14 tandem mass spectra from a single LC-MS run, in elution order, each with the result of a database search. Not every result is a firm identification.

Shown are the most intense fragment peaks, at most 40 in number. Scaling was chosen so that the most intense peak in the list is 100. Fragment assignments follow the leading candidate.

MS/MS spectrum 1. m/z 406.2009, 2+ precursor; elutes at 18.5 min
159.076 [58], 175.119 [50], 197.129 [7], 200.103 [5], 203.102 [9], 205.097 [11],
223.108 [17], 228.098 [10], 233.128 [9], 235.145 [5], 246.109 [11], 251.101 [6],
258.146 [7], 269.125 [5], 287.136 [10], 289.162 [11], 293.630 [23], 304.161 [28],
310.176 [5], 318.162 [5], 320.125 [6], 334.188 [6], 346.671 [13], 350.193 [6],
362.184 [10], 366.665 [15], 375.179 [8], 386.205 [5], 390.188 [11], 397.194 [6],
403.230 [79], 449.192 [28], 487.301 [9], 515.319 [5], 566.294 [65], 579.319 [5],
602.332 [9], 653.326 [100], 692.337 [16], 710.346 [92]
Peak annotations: b_2 = 159.076, y_1 = 175.119, internal SY-28 = 223.108, b_3-18 = 228.098, b_3 = 246.109, internal SY = 251.101, y_2-17 = 287.136, y_2 = 304.161, y_5-18^2 = 318.162, y_6-18^2 = 346.671, y_3-17 = 386.205, prec-18^2 = 397.194, y_3 = 403.230, y_4 = 566.294, y_5 = 653.326, y_6-18 = 692.337, y_6 = 710.346
Ranking:
- TGSYVER (0.99)

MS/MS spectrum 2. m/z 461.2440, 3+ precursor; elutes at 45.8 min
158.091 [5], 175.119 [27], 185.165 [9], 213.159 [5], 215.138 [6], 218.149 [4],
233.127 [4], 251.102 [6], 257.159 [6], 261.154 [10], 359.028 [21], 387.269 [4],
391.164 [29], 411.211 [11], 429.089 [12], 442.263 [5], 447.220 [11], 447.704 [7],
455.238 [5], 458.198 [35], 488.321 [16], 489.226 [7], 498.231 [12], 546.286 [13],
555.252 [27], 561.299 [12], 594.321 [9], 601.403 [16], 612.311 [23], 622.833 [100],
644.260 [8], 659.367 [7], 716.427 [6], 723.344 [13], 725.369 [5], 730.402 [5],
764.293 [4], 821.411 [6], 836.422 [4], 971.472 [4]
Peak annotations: y_1-17 = 158.091, y_1 = 175.119, internal LV-28 = 185.165, internal LV = 213.159, internal IT = 215.138, y_2-17 = 257.159, y_3 = 387.269, b_7^2 = 391.164, b_8^2 = 447.704, prec-18^3 = 455.238, y_4 = 488.321, b_9-18^2 = 489.226, b_9^2 = 498.231, y_10^2 = 594.321, y_5 = 601.403, y_11^2 = 622.833, y_6 = 716.427, b_7-17 = 764.293
Ranking:
- HGGREEDITLVR (0.99)

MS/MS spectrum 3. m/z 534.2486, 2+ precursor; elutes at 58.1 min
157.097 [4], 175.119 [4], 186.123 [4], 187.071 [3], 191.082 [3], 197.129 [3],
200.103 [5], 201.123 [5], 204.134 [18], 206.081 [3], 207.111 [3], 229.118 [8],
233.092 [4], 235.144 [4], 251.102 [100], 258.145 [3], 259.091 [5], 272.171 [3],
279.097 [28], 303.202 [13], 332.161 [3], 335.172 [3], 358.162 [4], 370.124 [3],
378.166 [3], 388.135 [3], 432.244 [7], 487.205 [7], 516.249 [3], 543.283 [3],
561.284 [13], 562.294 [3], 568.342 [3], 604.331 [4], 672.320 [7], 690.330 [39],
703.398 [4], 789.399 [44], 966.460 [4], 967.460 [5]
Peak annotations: internal VG = 157.097, y_2-18 = 186.123, internal VE-28 = 201.123, y_2 = 204.134, internal VE = 229.118, a_2 = 251.102, internal EE = 259.091, b_2 = 279.097, y_3 = 303.202, internal VEE = 358.162, internal EEE-18 = 370.124, b_3 = 378.166, internal EEE = 388.135, y_4 = 432.244, internal VEEE = 487.205, y_5 = 561.284, y_6-18 = 672.320, y_6 = 690.330, y_7 = 789.399
Ranking:
- DYVEEEVGK (0.99)

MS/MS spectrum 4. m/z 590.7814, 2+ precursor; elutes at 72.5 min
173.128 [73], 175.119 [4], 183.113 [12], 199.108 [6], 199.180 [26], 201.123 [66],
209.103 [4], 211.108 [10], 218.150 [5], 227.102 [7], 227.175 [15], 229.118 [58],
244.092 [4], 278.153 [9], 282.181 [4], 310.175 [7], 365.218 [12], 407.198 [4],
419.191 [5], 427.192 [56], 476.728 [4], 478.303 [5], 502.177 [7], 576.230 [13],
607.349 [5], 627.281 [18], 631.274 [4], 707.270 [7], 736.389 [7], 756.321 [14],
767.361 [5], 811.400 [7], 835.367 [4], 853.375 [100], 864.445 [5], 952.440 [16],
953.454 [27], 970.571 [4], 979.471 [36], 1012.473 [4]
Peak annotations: internal PE-28 = 199.108, a_2 = 201.123, b_2-18 = 211.108, internal PE = 227.102, b_2 = 229.118, y_2 = 278.153, b_3-18 = 310.175, y_3 = 407.198, y_7^2 = 427.192, y_8^2 = 476.728, internal PEGYE = 576.230, y_5 = 627.281, internal PEGYEM = 707.270, y_6 = 756.321, y_7-18 = 835.367, y_7 = 853.375, y_8 = 952.440
Ranking:
- EVVPEGYEMK (0.99)
Probable co-eluting peptide: TVDQEEIFAK (2+), giving y_2 = 218.150, y_3 = 365.218, y_4 = 478.303, y_5 = 607.349, y_6 = 736.389, y_7 = 864.445, y_8 = 979.471

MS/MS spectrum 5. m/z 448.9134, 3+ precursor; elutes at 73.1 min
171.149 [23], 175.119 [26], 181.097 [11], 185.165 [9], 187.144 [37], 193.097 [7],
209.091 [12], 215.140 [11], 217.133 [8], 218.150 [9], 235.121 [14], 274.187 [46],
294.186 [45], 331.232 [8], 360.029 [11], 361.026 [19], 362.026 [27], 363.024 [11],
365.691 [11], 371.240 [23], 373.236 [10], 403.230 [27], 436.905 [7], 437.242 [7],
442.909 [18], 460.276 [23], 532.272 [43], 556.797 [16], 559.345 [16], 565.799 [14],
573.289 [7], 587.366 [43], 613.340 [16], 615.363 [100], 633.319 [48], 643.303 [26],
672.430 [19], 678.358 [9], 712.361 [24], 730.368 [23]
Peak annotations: y_1 = 175.119, a_2 = 187.144, b_2 = 215.140, y_2 = 274.187, y_6^2 = 365.691, b_3 = 371.240, y_3 = 403.230, prec-18^3 = 442.909, y_4 = 532.272, y_9-18^2 = 556.797, y_9^2 = 565.799, a_5 = 587.366, y_10-18^2 = 613.340, b_5 = 615.363, y_5 = 633.319, y_6-18 = 712.361, y_6 = 730.368
Ranking:
- TLRPFPTEEVR (0.99)

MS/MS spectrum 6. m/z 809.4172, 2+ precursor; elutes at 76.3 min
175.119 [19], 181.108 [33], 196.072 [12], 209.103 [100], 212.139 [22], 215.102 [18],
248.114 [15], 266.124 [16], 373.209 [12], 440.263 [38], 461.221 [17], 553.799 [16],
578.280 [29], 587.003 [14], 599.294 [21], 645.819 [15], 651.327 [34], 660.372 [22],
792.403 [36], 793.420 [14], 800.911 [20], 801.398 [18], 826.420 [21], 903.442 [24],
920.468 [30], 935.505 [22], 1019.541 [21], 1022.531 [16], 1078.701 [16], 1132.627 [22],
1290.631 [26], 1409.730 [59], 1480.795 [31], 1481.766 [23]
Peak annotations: a_2 = 181.108, b_2 = 209.103, b_3-18 = 248.114, b_3 = 266.124, y_6 = 578.280, b_6 = 599.294, y_8 = 792.403, b_8 = 826.420, y_9-17 = 903.442, y_9 = 920.468, y_10 = 1019.541, y_11 = 1132.627, y_14 = 1409.730
Ranking:
- HAGGYLVQTLGGTSEK (0.90)

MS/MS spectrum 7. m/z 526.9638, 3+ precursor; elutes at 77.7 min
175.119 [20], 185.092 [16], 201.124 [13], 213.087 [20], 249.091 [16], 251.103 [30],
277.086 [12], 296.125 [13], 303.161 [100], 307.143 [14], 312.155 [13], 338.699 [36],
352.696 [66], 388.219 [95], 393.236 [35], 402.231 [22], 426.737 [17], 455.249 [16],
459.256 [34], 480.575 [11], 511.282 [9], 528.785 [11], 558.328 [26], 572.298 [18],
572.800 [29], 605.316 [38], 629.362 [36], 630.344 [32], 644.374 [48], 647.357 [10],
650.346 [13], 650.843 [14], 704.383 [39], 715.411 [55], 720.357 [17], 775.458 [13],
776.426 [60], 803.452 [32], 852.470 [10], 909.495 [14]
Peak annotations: internal PD-28 = 185.092, internal PD = 213.087, b_5^2 = 303.161, internal PDV = 312.155, b_6^2 = 352.696, y_4 = 388.219, b_3 = 393.236, b_7^2 = 402.231, y_5 = 459.256, b_9^2 = 511.282, y_6 = 558.328, b_5 = 605.316, y_7 = 629.362, b_6 = 704.383, a_7 = 775.458, y_8 = 776.426, b_7 = 803.452
Ranking:
- RVHPDVVFAVAPGSK (0.99)
Probable co-eluting peptide: M(ox)EGVSFGHAGAIVER (3+), giving y_1 = 175.119, b_2 = 277.086, y_6 = 644.374, y_7 = 715.411, y_8 = 852.470, y_9 = 909.495

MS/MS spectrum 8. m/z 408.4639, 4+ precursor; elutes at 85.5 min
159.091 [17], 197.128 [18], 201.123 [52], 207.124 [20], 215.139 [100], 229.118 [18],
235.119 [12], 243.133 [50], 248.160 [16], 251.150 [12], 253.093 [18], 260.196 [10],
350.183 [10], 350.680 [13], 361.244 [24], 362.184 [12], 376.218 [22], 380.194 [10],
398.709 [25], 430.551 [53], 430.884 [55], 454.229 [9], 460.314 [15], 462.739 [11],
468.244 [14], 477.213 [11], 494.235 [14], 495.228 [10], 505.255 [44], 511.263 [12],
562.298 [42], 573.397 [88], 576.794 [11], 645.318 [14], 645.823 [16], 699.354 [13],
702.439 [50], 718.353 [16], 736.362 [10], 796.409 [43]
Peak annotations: immonium W = 159.091, a_2 = 201.123, b_2 = 229.118, y_2 = 248.160, y_6^2 = 350.183, internal ELH-18 = 362.184, y_4 = 376.218, internal ELH = 380.194, y_7^2 = 398.709, y_11^3 = 430.551, y_11^3 M+1 = 430.884, y_8-17^2 = 454.229, y_8^2 = 462.739, y_12^3 = 468.244, internal HDLQ = 494.235, y_13^3 = 511.263, y_5 = 562.298, y_10^2 = 576.794, y_11^2 = 645.318, y_11^2 M+1 = 645.823, y_6 = 699.354, y_7 = 796.409
Ranking:
- VELHDLQPHWGATK (0.99)

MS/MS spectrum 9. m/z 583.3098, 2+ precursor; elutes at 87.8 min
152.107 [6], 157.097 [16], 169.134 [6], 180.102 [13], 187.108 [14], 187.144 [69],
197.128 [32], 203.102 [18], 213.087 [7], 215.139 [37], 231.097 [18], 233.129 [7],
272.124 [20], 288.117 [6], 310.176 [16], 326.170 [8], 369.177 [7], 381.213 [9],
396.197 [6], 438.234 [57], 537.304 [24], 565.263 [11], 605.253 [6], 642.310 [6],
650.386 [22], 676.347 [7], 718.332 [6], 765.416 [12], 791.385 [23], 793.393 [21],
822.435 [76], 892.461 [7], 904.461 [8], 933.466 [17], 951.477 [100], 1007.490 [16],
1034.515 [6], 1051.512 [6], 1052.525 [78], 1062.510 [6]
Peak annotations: internal VG = 157.097, a_2 = 187.144, b_2-18 = 197.128, internal TE-28 = 203.102, internal TE-18 = 213.087, b_2 = 215.139, internal TE = 231.097, internal TEG = 288.117, y_2 = 310.176, b_3-18 = 326.170, y_3 = 381.213, y_4 = 438.234, y_5 = 537.304, y_6 = 650.386, y_7 = 765.416, y_8 = 822.435, y_9-18 = 933.466, y_9 = 951.477, y_10-18 = 1034.515, y_10 = 1052.525
Ranking:
- ITEGDLVGAYK (0.99)

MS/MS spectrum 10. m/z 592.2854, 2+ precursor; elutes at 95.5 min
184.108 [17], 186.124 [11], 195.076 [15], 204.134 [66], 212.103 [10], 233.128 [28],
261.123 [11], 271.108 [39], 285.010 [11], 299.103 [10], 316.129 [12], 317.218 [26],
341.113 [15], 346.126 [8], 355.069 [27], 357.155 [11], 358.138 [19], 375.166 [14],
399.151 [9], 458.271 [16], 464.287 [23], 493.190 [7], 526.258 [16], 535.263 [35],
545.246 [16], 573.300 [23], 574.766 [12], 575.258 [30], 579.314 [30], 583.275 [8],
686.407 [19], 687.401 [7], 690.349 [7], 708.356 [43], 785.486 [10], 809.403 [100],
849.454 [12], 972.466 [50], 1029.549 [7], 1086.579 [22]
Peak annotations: a_2 = 184.108, y_2-18 = 186.124, b_2-17 = 195.076, y_2 = 204.134, b_2 = 212.103, internal PY-28 = 233.128, internal PY = 261.123, y_3 = 317.218, internal TED = 346.126, b_3-18 = 357.155, b_3-17 = 358.138, b_3 = 375.166, y_4 = 464.287, internal TEDF = 493.190, y_9-18^2 = 526.258, y_9^2 = 535.263, y_5 = 579.314, prec-18^2 = 583.275, y_6-18 = 690.349, y_6 = 708.356, y_7 = 809.403, y_8 = 972.466
Ranking:
- NPYTEDFLGK (0.99)

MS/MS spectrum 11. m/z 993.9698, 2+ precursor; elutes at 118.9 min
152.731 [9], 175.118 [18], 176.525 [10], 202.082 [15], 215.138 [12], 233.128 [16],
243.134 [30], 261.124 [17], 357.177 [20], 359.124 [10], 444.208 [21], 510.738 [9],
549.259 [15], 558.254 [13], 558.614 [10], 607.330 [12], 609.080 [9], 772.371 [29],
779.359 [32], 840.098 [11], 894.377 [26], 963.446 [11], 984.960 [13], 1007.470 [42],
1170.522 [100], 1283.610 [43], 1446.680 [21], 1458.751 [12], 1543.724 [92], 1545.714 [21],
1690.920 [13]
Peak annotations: y_1 = 175.118, internal NS = 202.082, a_2 = 215.138, internal PY-28 = 233.128, b_2 = 243.134, internal PY = 261.124, b_3 = 357.177, b_4 = 444.208, y_5 = 549.259, y_13^2 = 772.371, y_7 = 779.359, y_8 = 894.377, b_8-17 = 963.446, prec-18^2 = 984.960, y_9 = 1007.470, y_10 = 1170.522, y_11 = 1283.610, y_12 = 1446.680, y_13 = 1543.724
Ranking:
- LENSPYLYLDTETTGDR (0.99)

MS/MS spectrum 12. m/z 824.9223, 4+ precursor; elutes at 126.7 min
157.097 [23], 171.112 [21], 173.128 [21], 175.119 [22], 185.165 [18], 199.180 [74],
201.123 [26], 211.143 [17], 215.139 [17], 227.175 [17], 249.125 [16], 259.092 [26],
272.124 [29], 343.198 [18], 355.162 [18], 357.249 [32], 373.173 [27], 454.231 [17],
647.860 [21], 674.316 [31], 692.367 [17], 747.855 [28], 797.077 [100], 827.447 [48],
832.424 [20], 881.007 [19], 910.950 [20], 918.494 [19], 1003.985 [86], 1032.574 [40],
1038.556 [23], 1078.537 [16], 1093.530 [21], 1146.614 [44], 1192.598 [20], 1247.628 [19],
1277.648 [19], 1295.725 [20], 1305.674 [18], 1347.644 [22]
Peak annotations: b_2 = 157.097, b_3 = 272.124, b_4-18 = 355.162, y_3 = 357.249, b_4 = 373.173, b_5-18 = 454.231, y_12^2 = 647.860, y_8 = 827.447, y_17^2 = 881.007, y_20^2 = 1038.556
Ranking:
- VGDTVM(ox)SISWEDAEAGKPLPEIKPGNAMPLK (0.85)

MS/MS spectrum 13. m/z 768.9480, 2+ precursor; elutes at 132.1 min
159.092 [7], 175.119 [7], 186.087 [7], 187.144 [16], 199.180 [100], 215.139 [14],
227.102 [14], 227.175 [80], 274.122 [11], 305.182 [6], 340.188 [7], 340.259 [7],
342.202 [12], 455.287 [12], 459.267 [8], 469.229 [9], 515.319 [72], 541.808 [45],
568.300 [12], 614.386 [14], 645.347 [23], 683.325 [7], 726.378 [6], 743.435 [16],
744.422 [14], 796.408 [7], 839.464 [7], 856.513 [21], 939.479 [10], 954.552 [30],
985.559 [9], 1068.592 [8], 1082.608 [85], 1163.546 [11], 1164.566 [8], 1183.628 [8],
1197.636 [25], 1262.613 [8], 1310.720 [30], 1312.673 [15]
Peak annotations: a_2 = 199.180, internal PE = 227.102, b_2 = 227.175, y_3 = 305.182, internal PEL = 340.188, b_3 = 340.259, internal ILD = 342.202, b_4 = 455.287, internal PELE = 469.229, y_5 = 515.319, y_10^2 = 541.808, internal PELEV = 568.300, y_6 = 614.386, y_7 = 743.435, y_8 = 856.513, y_9 = 985.559, y_10 = 1082.608, y_11 = 1197.636, y_12 = 1310.720
Ranking:
- IILDPELEVPLSAK (0.99)
Probable co-eluting peptide: ILEDNPLVWGNIR (2+), giving y_1 = 175.119, y_4 = 459.267, y_5 = 645.347, y_8 = 954.552, y_9 = 1068.592, y_10 = 1183.628

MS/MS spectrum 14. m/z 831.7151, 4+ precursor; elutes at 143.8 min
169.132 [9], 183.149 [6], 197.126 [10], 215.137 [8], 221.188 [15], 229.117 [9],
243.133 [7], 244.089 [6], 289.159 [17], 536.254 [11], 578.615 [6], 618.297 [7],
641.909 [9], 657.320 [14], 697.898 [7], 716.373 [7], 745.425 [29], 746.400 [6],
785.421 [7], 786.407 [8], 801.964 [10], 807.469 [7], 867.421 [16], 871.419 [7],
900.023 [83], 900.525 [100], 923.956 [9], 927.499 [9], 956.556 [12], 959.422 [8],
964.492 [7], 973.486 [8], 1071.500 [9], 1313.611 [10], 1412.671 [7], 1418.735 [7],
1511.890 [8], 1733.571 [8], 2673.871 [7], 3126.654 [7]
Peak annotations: y_3 = 289.159, b_9^2 = 536.254, b_11^2 = 657.320, y_14^2 = 745.425, y_15^2 = 801.964, y_17^2 = 900.023, y_17^2 M+1 = 900.525, y_18^2 = 956.556, b_9 = 1071.500, b_11 = 1313.611, b_12 = 1412.671
Ranking:
- SGNRPEWMILEVLPVLPPELRPLVALDGGR (0.60)

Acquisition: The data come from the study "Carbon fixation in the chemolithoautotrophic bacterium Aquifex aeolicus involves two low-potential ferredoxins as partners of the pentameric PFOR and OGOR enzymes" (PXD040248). Sample organism: Aquifex aeolicus. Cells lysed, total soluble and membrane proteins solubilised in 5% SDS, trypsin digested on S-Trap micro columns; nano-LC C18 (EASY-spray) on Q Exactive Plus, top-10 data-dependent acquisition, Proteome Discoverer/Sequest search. Experimental condition: strain: VF5; material: cells; medium: SME mineral medium with thiosulfate under H2/CO2; time: late exponential phase; extract: total protein extract (5% SDS), S-Trap digestion. Digestion enzyme: trypsin. Ion dissociation was performed by HCD.